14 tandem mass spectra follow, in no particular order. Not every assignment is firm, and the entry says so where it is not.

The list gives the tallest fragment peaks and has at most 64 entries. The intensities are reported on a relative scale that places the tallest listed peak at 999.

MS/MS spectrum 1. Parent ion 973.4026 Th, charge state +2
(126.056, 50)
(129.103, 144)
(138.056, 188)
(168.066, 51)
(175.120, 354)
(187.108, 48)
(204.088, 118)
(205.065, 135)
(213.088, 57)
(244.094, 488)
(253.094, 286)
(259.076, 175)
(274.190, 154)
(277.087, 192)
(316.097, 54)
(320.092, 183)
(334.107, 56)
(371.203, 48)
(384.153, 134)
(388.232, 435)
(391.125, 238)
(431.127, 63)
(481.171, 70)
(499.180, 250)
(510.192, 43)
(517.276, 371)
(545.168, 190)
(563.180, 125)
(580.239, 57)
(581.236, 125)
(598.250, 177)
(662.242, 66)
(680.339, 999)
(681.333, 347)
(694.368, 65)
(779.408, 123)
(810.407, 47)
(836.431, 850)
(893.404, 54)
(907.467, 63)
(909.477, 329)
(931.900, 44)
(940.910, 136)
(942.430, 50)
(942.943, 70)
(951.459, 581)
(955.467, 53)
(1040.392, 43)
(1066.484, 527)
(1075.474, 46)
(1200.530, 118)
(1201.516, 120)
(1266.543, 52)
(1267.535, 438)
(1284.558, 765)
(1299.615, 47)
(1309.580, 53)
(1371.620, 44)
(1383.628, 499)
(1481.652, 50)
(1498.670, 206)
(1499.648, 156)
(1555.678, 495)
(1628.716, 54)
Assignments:
175.12	y1 +R
274.19	y2 +V
388.23	y3 +N
517.28	y4 +E
680.34	y5 +Y
779.41	y6 +V
836.43	y7 +G
951.46	y8 +D
1066.48	y9 +D
1284.56	y10 +W(diox)
1383.63	y11 +V
1555.68	y13 +GD
244.09	b3 +GGE
563.18	b6 +M(ox)GD
662.24	b7 +V
371.20	y3-NH3
1266.54	y10-H2O
1267.54	y10-NH3
384.15	b5-CH4SO
499.18	b6-CH4SO
545.17	b6-H2O
598.25	b7-CH4SO
205.07	int(M(ox)G)
259.08	int(EM(ox)-H2O)
277.09	int(EM(ox))
320.09	int(M(ox)GD)
334.11	int(W(diox)D)
Match: GGEM(ox)GDVW(diox)DDGVYENVR
Confidence in the match: good, 90%
Formula: C80H116N22O33S
Matched intensity: 70%
Cleavages seen: 13 of 16

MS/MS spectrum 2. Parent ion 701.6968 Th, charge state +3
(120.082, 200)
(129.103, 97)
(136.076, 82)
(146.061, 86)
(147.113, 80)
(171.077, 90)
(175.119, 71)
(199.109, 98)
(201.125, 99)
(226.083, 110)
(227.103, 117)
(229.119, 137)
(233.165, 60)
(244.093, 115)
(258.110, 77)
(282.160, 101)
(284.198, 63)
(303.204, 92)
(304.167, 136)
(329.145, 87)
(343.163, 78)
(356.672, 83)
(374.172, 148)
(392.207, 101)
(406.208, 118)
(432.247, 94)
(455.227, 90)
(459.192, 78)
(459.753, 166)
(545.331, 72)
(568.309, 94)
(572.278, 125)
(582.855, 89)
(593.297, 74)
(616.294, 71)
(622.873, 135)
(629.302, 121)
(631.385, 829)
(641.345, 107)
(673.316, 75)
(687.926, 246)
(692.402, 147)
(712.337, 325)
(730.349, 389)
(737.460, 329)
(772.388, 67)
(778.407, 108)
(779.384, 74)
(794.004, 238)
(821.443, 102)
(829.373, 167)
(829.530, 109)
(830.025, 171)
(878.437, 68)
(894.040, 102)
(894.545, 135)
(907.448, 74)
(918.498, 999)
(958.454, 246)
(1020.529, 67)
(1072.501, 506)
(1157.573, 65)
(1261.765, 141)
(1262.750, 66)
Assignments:
147.11	y1 +K
303.20	y3 +GV
432.25	y4 +E
545.33	y5 +I
692.40	y6 +F
821.44	y7 +E
918.50	y8 +P
459.75	y8 2+
459.19	b4
572.28	b5 +I
629.30	b6 +G
730.35	b7 +T
958.45	b9 +VE
1072.50	b10 +N
129.10	y1-H2O
712.34	b7-H2O
343.16	int(VEN)
374.17	int(PEF)
120.08	immonium F
Match: M(ox)LSE(-h2o)IGTVENIPEFIEGVK
Confidence in the match: tentative, 45%
Other contenders: M(ox)LS(-h2o)EIGTVENIPEFIEGVK [tentative, 40%]; M(ox)LSEIGT(-h2o)VENIPEFIEGVK [speculative, 5%]

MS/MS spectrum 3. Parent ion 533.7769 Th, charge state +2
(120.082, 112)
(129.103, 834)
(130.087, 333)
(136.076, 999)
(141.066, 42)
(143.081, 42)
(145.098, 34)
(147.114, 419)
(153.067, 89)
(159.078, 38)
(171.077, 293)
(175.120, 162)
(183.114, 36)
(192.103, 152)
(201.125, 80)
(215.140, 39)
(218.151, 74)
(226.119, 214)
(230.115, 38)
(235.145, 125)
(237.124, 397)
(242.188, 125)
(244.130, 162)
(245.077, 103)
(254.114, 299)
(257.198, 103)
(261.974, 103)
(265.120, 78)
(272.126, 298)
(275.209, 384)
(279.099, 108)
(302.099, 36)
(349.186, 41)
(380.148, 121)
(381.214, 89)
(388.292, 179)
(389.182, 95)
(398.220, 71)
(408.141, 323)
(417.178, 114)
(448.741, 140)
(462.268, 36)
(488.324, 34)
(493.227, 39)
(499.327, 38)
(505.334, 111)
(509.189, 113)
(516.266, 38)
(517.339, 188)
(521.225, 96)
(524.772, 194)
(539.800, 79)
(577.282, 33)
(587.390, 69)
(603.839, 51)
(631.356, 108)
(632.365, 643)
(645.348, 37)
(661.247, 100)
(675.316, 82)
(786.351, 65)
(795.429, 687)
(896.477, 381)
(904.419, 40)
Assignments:
147.11	y1 +K
275.21	y2 +K
388.29	y3 +I
517.34	y4 +E
632.37	y5 +D
795.43	y6 +Y
398.22	y6 2+
896.48	y7 +T
448.74	y7 2+
171.08	b2 +(fo)-AA
272.13	b3 +T
129.10	y1-H2O
130.09	y1-NH3
257.20	y2-H2O
499.33	y4-H2O
153.07	b2-H2O
254.11	b3-H2O
417.18	b4-H2O
661.25	b6-H2O
143.08	a2
244.13	a3
524.77	precursor-H2O 2+
237.12	int(TY-CO)
242.19	int(IK)
245.08	int(DE)
265.12	int(TY)
279.10	int(YD)
380.15	int(TYD)
408.14	int(YDE)
509.19	int(TYDE)
521.23	int(YDEI)
136.08	immonium Y
Match: (fo)-AATYDEIKK
Confidence in the match: good, 85%
Formula: C47H75N11O17
Matched intensity: 78%
Cleavages seen: 7 of 8

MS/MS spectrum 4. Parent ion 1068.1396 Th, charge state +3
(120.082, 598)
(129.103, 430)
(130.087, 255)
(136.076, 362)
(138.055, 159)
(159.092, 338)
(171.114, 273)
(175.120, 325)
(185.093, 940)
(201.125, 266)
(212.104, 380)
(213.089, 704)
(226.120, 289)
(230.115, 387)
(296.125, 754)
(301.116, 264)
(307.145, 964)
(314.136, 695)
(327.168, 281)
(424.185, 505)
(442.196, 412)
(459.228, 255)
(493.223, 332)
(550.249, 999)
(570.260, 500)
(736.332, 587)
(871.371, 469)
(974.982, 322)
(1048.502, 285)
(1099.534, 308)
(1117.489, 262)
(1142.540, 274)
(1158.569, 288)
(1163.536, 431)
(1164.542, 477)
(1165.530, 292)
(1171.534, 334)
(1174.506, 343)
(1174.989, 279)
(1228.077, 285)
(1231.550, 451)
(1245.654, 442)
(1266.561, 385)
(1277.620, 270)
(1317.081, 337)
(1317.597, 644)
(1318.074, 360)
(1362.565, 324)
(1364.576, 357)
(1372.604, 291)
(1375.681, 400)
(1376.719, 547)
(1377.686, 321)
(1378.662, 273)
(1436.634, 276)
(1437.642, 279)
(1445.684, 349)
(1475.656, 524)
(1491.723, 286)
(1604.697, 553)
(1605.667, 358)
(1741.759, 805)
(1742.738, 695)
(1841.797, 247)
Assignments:
307.15	y2 +C(cam)K
493.22	y3 +W
550.25	y4 +G
736.33	y5 +W
1362.57	y11
1475.66	y12 +L
1604.70	y13 +E
1741.76	y14 +H
871.37	y14 2+
1174.51	y19 2+
1266.56	y21 2+ +AI
1317.08	y22 2+ +T
213.09	b2 +DP
314.14	b3 +T
442.20	b4 +Q
570.26	b5 +Q
1231.55	b11
1048.50	b19 2+
129.10	y1-H2O
130.09	y1-NH3
1372.60	y23-NH3 2+
1436.63	y24-NH3 2+
296.13	b3-H2O
424.19	b4-H2O
1318.07	b23-H2O 2+
185.09	a2
212.10	int(TQ-H2O)
230.12	int(TQ)
327.17	int(PTQ)
120.08	immonium F
159.09	immonium W
Match: DPTQQTAIDNFMVHELD(-h2o)GTQNEWGWC(cam)K
Confidence in the match: tentative, 50%
Other contenders: DPTQQTAIDNFMVHELDGT(-h2o)QNEWGWC(cam)K [speculative, 35%]

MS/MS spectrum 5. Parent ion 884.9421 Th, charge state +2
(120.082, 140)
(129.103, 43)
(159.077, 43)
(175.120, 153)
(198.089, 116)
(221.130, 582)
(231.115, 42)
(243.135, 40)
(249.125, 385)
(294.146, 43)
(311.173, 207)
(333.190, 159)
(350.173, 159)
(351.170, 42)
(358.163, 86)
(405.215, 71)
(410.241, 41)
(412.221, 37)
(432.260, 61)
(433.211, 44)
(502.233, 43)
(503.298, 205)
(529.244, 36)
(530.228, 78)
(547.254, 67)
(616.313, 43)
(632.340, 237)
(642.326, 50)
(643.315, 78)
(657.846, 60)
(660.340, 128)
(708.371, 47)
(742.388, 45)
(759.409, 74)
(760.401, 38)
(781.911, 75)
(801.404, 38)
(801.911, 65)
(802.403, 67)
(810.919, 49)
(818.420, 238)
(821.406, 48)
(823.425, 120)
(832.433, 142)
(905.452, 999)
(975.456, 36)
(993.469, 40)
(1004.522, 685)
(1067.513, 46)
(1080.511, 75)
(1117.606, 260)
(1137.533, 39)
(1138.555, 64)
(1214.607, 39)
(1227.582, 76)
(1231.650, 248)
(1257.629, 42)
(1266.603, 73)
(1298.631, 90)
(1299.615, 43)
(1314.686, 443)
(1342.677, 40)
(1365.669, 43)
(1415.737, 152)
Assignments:
175.12	y1 +R
333.19	y3 +SA
432.26	y4 +V
503.30	y5 +A
632.34	y6 +E
818.42	y7 +W
905.45	y8 +S
1004.52	y9 +V
1117.61	y10 +L
1231.65	y11 +N
249.13	b2 +TF
1314.69	y12-H2O
657.85	y12-H2O 2+
231.12	b2-H2O
221.13	a2
159.08	int(SA)
502.23	int(VSWE)
120.08	immonium F
Match: TFM(cam)TNLVSWEAVSAR
Confidence in the match: tentative, 50%

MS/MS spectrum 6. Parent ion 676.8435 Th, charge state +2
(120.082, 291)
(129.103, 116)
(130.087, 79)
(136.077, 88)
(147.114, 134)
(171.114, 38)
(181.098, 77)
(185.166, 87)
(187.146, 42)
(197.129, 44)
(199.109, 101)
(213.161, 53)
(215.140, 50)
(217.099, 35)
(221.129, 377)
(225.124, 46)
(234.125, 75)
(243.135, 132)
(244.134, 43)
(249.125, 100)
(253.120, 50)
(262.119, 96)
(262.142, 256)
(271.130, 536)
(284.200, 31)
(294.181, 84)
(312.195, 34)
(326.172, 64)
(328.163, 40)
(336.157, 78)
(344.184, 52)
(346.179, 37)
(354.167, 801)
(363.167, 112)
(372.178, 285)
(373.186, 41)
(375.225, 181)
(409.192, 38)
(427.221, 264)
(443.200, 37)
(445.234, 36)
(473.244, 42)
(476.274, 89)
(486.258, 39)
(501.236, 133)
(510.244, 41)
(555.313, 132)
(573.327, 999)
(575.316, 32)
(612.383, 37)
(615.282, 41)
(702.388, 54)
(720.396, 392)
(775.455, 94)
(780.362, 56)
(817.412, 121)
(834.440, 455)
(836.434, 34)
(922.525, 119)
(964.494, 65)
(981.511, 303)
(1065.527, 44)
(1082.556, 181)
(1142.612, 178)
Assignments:
147.11	y1 +K
262.14	y2 +D
375.23	y3 +I
476.27	y4 +T
573.33	y5 +P
720.40	y6 +F
834.44	y7 +N
981.51	y8 +F
1082.56	y9 +T
271.13	b2 +(fo)-EI
372.18	b3 +T
780.36	b6 +FNF
129.10	y1-H2O
130.09	y1-NH3
555.31	y5-H2O
702.39	y6-H2O
817.41	y7-NH3
1065.53	y9-NH3
253.12	b2-H2O
354.17	b3-H2O
501.24	b4-H2O
615.28	b5-H2O
243.14	a2
344.18	a3
171.11	int(PT-CO)
181.10	int(PT-H2O)
187.15	int(IT-CO)
197.13	int(IT-H2O)
199.11	int(PT)
215.14	int(IT)
221.13	int(TF-CO)
234.13	int(FN-CO)
249.13	int(TF)
262.12	int(FN)
294.18	int(PTI-H2O)
312.20	int(PTI)
346.18	int(FPT)
363.17	int(TFN)
409.19	int(FNF)
427.22	int(PTID)
120.08	immonium F
Match: (fo)-EITFNFPTIDK
Confidence in the match: good, 90%
Formula: C63H93N13O20
Matched intensity: 85%
Cleavages seen: 9 of 10

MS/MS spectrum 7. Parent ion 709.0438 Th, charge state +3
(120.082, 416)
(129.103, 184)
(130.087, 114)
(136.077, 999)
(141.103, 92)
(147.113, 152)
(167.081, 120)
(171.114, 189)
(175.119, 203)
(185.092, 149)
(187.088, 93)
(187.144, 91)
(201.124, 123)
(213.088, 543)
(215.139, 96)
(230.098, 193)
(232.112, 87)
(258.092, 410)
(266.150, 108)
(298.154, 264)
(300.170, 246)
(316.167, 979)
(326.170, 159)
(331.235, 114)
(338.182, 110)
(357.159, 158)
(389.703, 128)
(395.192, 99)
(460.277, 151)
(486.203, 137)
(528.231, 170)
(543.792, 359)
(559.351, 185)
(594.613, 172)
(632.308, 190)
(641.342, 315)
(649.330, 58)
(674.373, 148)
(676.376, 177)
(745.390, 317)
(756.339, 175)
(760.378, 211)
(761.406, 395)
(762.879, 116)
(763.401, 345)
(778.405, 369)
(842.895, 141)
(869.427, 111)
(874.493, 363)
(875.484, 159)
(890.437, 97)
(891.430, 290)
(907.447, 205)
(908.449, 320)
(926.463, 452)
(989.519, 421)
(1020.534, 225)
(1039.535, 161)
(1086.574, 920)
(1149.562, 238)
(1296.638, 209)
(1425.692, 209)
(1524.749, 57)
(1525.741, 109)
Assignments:
147.11	y1 +K
331.24	y3 +LA
460.28	y4 +E
559.35	y5 +V
674.37	y6 +D
761.41	y7 +S
874.49	y8 +L
989.52	y9 +D
1086.57	y10 +P
543.79	y10 2+
676.38	b5
763.40	b6 +S
926.46	b7 +Y
1039.54	b8 +L
129.10	y1-H2O
130.09	y1-NH3
201.12	y2-NH3
316.17	b2-NH3
745.39	b6-H2O
908.45	b7-H2O
185.09	int(PD-CO)
187.14	int(TL-CO)
213.09	int(PD)
215.14	int(TL)
326.17	int(LPD)
528.23	int(PDLSD)
120.08	immonium F
136.08	immonium Y
Match: K(cam)FETLSYLPDLSDVELAK
Confidence in the match: tentative, 45%
Other contenders: KFE(cam)TLSYLPDLSDVELAK [speculative, 15%]; (cam)-KFETLSYLPDLSDVELAK [speculative, 10%]

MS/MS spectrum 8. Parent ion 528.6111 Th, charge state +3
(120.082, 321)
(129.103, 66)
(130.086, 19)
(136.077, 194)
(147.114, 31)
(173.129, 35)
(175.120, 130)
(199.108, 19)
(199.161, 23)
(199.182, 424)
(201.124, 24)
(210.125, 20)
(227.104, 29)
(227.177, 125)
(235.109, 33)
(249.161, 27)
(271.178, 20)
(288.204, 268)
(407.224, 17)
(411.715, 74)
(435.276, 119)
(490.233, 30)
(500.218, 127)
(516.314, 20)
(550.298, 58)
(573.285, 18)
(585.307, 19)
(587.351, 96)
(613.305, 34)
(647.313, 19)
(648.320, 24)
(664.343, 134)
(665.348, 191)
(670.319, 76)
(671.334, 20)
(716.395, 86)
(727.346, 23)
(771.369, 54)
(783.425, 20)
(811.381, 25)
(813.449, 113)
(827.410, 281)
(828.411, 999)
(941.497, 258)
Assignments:
175.12	y1 +R
288.20	y2 +L
516.31	y4 +LD
587.35	y5 +A
716.40	y6 +E
813.45	y7 +P
407.22	y7 2+
500.22	b4
613.31	b5 +I
670.32	b6 +G
771.37	b7 +T
271.18	y2-NH3
585.31	a5
Match: M(ox)LE(-h2o)QIGTPEALDLR
Confidence in the match: good, 85%
Formula: C68H114N18O23S
Matched intensity: 22%
Cleavages seen: 9 of 13

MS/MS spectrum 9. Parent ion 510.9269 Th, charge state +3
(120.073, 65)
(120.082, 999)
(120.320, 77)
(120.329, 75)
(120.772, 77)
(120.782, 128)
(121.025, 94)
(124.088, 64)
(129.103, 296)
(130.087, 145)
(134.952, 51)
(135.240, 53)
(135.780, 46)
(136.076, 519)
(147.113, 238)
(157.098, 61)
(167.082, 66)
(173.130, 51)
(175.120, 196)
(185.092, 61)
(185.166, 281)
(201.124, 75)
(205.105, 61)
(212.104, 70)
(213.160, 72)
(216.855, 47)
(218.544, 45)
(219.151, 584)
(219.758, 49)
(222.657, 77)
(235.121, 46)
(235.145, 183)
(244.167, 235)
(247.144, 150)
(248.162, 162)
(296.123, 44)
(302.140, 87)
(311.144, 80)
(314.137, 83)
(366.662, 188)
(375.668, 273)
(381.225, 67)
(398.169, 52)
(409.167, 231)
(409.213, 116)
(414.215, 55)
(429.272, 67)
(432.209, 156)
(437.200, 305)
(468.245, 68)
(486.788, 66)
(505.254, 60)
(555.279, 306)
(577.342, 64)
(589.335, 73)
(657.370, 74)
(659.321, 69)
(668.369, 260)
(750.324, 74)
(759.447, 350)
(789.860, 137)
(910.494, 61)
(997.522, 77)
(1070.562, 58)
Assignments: no assignments
Match: no reliable match

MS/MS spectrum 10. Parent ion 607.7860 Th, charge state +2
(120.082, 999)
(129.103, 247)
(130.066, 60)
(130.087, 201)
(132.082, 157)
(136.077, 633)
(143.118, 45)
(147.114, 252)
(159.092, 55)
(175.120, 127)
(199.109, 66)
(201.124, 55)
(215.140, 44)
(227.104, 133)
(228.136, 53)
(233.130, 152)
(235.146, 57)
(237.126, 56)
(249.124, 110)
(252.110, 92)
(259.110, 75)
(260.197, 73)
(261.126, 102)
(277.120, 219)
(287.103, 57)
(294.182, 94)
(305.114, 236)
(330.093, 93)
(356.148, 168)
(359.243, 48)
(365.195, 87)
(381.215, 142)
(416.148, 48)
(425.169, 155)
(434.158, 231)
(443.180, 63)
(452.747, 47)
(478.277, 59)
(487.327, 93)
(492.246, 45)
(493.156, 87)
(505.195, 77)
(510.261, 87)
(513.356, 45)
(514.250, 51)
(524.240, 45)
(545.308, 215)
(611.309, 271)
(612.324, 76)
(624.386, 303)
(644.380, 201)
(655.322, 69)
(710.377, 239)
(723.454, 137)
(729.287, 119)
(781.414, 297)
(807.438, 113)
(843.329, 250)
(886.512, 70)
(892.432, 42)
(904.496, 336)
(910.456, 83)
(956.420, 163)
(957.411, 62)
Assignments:
147.11	y1 +K
294.18	y2 +F
381.22	y3 +S
510.26	y4 +E
611.31	y5 +T
710.38	y6 +V
781.41	y7 +A
910.46	y8 +E
305.11	b2 +(fo)-EF
434.16	b3 +E
505.20	b4 +A
129.10	y1-H2O
130.09	y1-NH3
492.25	y4-H2O
287.10	b2-H2O
416.15	b3-H2O
277.12	a2
120.08	immonium F
Match: (fo)-EFEAVTESFK
Confidence in the match: good, 85%
Formula: C55H79N11O20
Matched intensity: 42%
Cleavages seen: 8 of 9

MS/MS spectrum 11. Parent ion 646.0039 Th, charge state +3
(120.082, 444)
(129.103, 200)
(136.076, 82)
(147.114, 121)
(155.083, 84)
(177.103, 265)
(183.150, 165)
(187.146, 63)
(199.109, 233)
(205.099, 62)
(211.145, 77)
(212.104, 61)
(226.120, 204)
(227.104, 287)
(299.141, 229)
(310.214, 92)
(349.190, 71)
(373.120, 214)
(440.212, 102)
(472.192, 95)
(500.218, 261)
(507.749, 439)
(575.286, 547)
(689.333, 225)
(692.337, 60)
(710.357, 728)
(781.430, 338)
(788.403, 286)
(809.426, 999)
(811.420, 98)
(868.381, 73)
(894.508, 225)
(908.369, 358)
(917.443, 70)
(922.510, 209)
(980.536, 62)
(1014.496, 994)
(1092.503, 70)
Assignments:
147.11	y1 +K
349.19	y3 +AM
575.29	y5 +PE
689.33	y6 +N
788.40	y7 +V
917.44	y8 +E
1014.50	y9 +P
507.75	y9 2+
500.22	b5
710.36	b7 +PL
809.43	b8 +V
922.51	b9 +I
129.10	y1-H2O
692.34	b7-H2O
781.43	a8
183.15	int(PL-CO)
199.11	int(PE-CO)
211.15	int(PL)
212.10	int(NP)
227.10	int(PE)
310.21	int(VPL)
440.21	int(PEVN)
Match: M(ox)VD(-h2o)GVPLVIPEVNPEAMK
Confidence in the match: good, 85%
Formula: C86H142N20O26S2
Matched intensity: 71%
Cleavages seen: 10 of 17

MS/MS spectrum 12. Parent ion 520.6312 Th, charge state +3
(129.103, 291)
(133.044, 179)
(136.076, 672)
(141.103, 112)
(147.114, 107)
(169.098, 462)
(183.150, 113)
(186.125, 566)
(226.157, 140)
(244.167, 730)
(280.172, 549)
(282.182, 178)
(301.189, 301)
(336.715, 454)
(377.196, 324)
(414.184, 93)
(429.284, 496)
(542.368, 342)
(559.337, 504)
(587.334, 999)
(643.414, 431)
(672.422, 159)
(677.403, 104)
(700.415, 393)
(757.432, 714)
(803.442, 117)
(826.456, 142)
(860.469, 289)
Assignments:
147.11	y1 +K
244.17	y2 +P
429.28	y3 +K(cam)
542.37	y4 +I
643.41	y5 +T
803.44	y6 +C(cam)
860.47	y7 +G
377.20	b3 +YGR
587.33	b5 +PL
700.42	b6 +L
757.43	b7 +G
129.10	y1-H2O
226.16	y2-H2O
559.34	a5
672.42	a6
133.04	immonium C(cam)
136.08	immonium Y
Match: YGRPLLGC(cam)TIK(cam)PK
Confidence in the match: fair, 75%

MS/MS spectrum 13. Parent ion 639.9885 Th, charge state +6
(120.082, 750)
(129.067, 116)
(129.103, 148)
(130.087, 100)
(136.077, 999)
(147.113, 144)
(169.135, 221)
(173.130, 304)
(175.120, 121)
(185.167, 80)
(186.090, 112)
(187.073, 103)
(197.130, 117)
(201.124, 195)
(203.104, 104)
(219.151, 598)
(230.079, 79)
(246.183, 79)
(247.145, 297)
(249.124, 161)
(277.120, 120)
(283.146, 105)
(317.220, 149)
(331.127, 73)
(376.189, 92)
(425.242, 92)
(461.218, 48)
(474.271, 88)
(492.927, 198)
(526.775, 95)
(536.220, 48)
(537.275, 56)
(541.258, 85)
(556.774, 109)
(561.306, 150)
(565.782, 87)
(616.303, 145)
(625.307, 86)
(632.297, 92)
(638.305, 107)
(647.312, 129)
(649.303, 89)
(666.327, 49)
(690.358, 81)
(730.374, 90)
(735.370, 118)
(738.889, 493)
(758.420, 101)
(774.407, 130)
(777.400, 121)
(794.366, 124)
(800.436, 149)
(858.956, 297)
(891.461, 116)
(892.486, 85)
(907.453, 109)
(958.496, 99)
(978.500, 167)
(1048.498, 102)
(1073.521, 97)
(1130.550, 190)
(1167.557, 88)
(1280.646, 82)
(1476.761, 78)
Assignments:
147.11	y1 +K
246.18	y2 +V
317.22	y3 +A
892.49	y8
526.78	y9 2+ +C(cam)
1167.56	y10 +D
1280.65	y11 +L
690.36	y12 2+ +V
1476.76	y13 +P
738.89	y13 2+
492.93	y13 3+
774.41	y14 2+ +A
647.31	y18 3+
129.07	b2 +GA
461.22	b5 +ANF
649.30	b7 +TS
129.10	y1-H2O
130.09	y1-NH3
730.37	y13-NH3 2+
169.14	int(PV-CO)
186.09	int(AN)
197.13	int(PV)
230.08	int(GN(deam)G)
249.12	int(FT)
425.24	int(PVLD)
120.08	immonium F
136.08	immonium Y
Match: GAANFTSQVIIM(ox)NHPGQIGN(deam)GYAPVLDC(cam)HTSHIAVK
Confidence in the match: fair, 65%
Other contenders: GAANFTSQVIIM(ox)N(deam)HPGQIGNGYAPVLDC(cam)HTSHIAVK [speculative, 15%]

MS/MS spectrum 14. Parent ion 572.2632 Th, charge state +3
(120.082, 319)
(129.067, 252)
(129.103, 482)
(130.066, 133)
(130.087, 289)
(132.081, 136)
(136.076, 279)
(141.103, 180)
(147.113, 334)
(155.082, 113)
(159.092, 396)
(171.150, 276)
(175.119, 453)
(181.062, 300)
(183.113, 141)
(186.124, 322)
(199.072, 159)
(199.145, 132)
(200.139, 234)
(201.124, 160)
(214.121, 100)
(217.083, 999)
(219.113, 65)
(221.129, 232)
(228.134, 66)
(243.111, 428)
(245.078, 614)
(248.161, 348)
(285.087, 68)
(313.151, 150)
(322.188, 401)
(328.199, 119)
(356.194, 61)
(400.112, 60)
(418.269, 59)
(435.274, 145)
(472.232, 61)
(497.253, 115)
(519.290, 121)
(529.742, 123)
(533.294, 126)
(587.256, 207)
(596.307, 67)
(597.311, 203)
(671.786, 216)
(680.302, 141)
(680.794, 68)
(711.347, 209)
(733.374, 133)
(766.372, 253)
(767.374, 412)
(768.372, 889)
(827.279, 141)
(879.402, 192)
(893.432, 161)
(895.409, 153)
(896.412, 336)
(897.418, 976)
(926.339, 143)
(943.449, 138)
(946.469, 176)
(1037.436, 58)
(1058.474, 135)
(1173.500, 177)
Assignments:
147.11	y1 +K
248.16	y2 +T
418.27	y4 +AV
533.29	y5 +D
943.45	y9
472.23	y9 2+
1058.47	y10 +D
529.74	y10 2+
1173.50	y11 +D
587.26	y11 2+
680.30	y12 2+ +W
129.07	b2 +GA
243.11	b3 +N
356.19	b4 +L
129.10	y1-H2O
130.09	y1-NH3
201.12	y4-NH3 2+
671.79	y12-NH3 2+
328.20	a4
159.09	immonium W
Match: GANLWDDGS(fo)THDAVTK
Confidence in the match: fair, 65%
Other contenders: GANLWDDGST(fo)HDAVTK [speculative, 20%]

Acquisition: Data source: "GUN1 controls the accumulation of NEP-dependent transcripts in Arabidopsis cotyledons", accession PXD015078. Sample from Arabidopsis thaliana. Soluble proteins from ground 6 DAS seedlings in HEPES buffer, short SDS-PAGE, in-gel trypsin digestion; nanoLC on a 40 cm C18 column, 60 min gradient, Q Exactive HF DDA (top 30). The protease used was trypsin.